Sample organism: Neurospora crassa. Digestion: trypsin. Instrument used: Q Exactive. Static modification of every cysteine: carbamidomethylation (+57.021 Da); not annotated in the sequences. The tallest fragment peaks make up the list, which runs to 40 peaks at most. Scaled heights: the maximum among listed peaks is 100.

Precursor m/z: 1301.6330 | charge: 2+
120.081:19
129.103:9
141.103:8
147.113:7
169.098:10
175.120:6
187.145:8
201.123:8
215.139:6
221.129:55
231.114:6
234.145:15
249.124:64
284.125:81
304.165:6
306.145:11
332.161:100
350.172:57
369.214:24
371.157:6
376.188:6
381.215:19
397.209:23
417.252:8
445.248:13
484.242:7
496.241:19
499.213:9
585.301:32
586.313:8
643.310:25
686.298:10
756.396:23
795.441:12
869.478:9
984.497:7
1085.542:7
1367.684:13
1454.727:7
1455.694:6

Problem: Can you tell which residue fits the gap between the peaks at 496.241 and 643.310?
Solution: The residue mass of phenylalanine (F) is 147.068, which matches the gap of 147.069.

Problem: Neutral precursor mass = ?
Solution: Evaluating 2 × (m/z − 1.00728) gives 2601.251 Da.

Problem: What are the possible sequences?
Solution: TFTLPADISSDSPNATDILFDFSK (confidence 99%)

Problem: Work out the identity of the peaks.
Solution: immonium F = 120.08; y1-H2O = 129.10; int. PA-CO = 141.10; y1 = 147.11; int. PA = 169.10; int. TL-CO = 187.15; int. IS = 201.12; int. TL = 215.14; a2 = 221.13; b2-H2O = 231.11; y2 = 234.15; b2 = 249.12; int. PAD = 284.13; b3-H2O = 332.16; b3 = 350.17; int. LFD = 376.19; y3 = 381.22; int. LPAD = 397.21; b4-H2O = 445.25; int. PADIS = 484.24; y4 = 496.24; int. PNATD = 499.21; y5 = 643.31; y6 = 756.40; y7 = 869.48; y8 = 984.50; y12 = 1367.68; y13 = 1454.73

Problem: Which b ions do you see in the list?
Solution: b2 and b3.